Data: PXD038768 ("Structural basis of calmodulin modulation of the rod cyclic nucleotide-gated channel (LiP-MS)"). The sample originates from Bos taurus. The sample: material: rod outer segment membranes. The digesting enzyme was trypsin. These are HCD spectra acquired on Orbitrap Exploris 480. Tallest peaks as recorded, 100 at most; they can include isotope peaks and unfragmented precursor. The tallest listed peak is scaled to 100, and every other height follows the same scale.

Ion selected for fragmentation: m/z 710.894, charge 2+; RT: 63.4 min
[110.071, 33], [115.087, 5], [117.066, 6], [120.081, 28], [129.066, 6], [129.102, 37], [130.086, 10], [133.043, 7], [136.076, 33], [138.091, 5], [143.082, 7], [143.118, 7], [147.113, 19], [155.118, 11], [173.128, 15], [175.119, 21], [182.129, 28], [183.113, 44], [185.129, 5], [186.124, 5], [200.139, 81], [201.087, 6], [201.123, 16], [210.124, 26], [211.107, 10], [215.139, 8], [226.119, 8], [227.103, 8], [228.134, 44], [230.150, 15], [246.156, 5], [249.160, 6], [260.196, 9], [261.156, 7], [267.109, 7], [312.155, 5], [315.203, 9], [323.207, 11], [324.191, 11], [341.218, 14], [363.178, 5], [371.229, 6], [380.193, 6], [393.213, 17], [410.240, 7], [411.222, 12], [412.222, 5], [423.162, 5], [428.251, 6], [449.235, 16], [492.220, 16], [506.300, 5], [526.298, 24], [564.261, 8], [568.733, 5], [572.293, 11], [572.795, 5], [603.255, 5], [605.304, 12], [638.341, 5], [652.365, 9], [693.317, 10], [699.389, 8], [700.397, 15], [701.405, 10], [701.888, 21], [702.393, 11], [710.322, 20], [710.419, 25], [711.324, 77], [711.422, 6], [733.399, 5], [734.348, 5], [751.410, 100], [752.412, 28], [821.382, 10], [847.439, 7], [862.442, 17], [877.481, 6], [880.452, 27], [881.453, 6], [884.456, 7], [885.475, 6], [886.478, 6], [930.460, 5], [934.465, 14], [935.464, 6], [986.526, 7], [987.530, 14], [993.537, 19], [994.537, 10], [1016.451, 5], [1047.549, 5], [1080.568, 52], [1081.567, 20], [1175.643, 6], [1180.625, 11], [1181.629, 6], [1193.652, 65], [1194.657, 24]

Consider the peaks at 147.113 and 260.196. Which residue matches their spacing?
Peak-to-peak difference 113.083; matches leucine or isoleucine (L/I), residue mass 113.084.

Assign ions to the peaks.
y1+ (147.113), y2+ (260.196), y4+ (526.298), y6+ (751.410), y7+ (880.452), y8+ (993.537), y9+ (1080.568), y10+ (1193.652), b2+ (228.134), b3+ (341.218), b4+ (428.251), y1-H2O+ (129.102), y1-NH3+ (130.086), y3-H2O+ (371.229), y6-H2O+ (733.399), y7-H2O+ (862.442), y10-H2O+ (1175.643), b2-H2O+ (210.124), b2-NH3+ (211.107), b3-H2O+ (323.207), b3-NH3+ (324.191), b4-H2O+ (410.240), b4-NH3+ (411.222), b6-H2O+ (652.365), b8-H2O+ (877.481), b10-H2O++ (572.293), a2+ (200.139), p-H2O++ (701.888), int LS-CO (173.128), int LS-H2O (183.113), int LS (201.123), int PQ (226.119), int EP (227.103), int HE (267.109), int PQH (363.178), int HEL (380.193), int EPQH (492.220), int PQHEL (605.304), imm(H) (110.071), b4-NH3+ iso1 (412.222), b10-H2O++ iso1 (572.795), p-H2O++ iso1 (702.393), y6+ iso1 (752.412), y7+ iso1 (881.453), y8+ iso1 (994.537), y9+ iso1 (1081.567), y10+ iso1 (1194.657)

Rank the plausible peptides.
QVLSLEPQHELK (99%)

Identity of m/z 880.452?
The ion y7+ gives the peak at m/z 880.452; it corresponds to the last 7 residues (EPQHELK), charge 1+.

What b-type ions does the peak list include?
b2, b3 and b4.

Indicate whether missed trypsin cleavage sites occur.
No, none.

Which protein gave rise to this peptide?
Vesicle-associated membrane protein-associated protein B (VAPB, A2VDZ9), residues 6 to 17; it is shared, with other genes numbering 2.